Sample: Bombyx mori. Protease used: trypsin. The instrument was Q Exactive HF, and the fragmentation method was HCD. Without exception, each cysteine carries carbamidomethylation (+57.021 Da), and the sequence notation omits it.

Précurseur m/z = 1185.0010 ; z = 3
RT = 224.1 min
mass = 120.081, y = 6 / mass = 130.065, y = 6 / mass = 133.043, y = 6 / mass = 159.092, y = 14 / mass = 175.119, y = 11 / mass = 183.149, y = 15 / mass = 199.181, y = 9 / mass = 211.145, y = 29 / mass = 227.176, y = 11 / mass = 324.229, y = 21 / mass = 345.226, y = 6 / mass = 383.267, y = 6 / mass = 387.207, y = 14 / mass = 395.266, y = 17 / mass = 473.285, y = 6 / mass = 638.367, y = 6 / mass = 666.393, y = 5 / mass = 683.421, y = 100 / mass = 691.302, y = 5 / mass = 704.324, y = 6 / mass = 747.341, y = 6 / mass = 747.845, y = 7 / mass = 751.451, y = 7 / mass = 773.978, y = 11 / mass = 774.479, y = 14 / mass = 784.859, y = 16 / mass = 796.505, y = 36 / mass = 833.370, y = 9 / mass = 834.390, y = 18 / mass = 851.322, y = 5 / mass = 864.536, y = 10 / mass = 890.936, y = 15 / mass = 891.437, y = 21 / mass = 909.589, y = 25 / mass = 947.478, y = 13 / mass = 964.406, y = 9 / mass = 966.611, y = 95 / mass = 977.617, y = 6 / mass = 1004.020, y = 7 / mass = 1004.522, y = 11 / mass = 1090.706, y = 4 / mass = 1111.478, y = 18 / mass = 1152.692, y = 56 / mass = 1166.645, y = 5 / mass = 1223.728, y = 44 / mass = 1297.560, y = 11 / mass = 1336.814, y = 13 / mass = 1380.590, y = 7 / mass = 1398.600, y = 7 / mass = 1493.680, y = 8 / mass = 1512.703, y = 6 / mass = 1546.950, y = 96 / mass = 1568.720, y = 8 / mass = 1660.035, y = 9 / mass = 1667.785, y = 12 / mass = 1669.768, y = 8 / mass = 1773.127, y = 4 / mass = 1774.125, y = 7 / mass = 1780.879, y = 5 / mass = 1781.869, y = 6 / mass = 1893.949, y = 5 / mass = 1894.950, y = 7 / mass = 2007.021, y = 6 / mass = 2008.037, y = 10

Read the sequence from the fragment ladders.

Precursor record: m/z 1185.0010 | charge 3+ | neutral mass 3551.981 Da.

From a start of water plus a proton (19.018), the y ions read from the C-terminal end:
y1 175.119: +156.101 = R
y3 345.226: +170.107 = possibly A + V, or G + L/I (order not shown)
y4 473.285: +128.059 = Q
y6 683.421: +210.136 = possibly L/I + P (order not shown)
y7 796.505: +113.084 = L/I
y8 909.589: +113.084 = L/I
y9 966.611: +57.022 = G
y10 1152.692: +186.081 = W
y11 1223.728: +71.036 = A
y12 1336.814: +113.086 = L/I
y14 1546.950: +210.136 = possibly L/I + P (order not shown)
y15 1660.035: +113.085 = L/I
y16 1773.127: +113.092 = L/I
From: last y ion; to: whole peptide (MH+); difference: 1779.86 = residues not identified by this step

The b-ion series, read from the N-terminus, with a start of 1.007 (one proton):
b2 227.176: +226.169 = possibly L/I + L/I
b3 387.207: +160.031 = C(+57.02)
b5 704.324: +317.117 = possibly M + W (order not shown)
b6 833.370: +129.046 = E
b7 964.406: +131.036 = M
b8 1111.478: +147.072 = F
b9 1297.560: +186.082 = W
b10 1398.600: +101.040 = T
b12 1568.720: +170.120 = possibly A + V, or G + L/I (order not shown)
b13 1667.785: +99.065 = V
b14 1780.879: +113.094 = L/I
b15 1893.949: +113.070 = L/I
b16 2007.021: +113.072 = L/I

The steps fix <gap 226.169>C<gap 317.117>EMFWT<gap 170.120>VLLL<gap 210.136>LAWGLL<gap 210.136>Q<gap 170.107>R, where a mass stands for residues that they leave open. Leu and Ile weigh the same, so both are written L.

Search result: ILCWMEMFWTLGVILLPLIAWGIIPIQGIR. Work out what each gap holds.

The gap of 226.169 is IL, calculated 226.168.
The gap of 317.117 is WM, calculated 317.120.
The gap of 170.120 is LG, calculated 170.106.
The gap of 210.136 is PL, calculated 210.137.
The gap of 210.136 is PI, calculated 210.137.
The gap of 170.107 is GI, calculated 170.106.
Its calculated mass is 3551.963 Da, and the precursor gives 3551.981.

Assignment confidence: almost certain, 99%
Labelled peaks:
120.081 → imm(F)
133.043 → imm(C(cam))
159.092 → imm(W)
175.119 → y1
183.149 → LP-CO internal
199.181 → a2
211.145 → LP internal
227.176 → b2
324.229 → LLP internal
345.226 → y3
383.267 → LGVI internal
387.207 → b3
395.266 → PLIA internal
473.285 → y4
638.367 → PLIAWG internal
666.393 → y6-NH3
683.421 → y6
704.324 → b5
773.978 → y14^2+
774.479 → y14^2+ M+1
796.505 → y7
833.370 → b6
909.589 → y8
964.406 → b7
966.611 → y9
1111.478 → b8
1152.692 → y10
1223.728 → y11
1297.560 → b9
1336.814 → y12
1380.590 → b10-H2O
1398.600 → b10
1493.680 → b11-H2O
1546.950 → y14
1568.720 → b12
1660.035 → y15
1667.785 → b13
1773.127 → y16
1774.125 → y16 M+1
1780.879 → b14
1781.869 → b14 M+1
1893.949 → b15
1894.950 → b15 M+1
2007.021 → b16
2008.037 → b16 M+1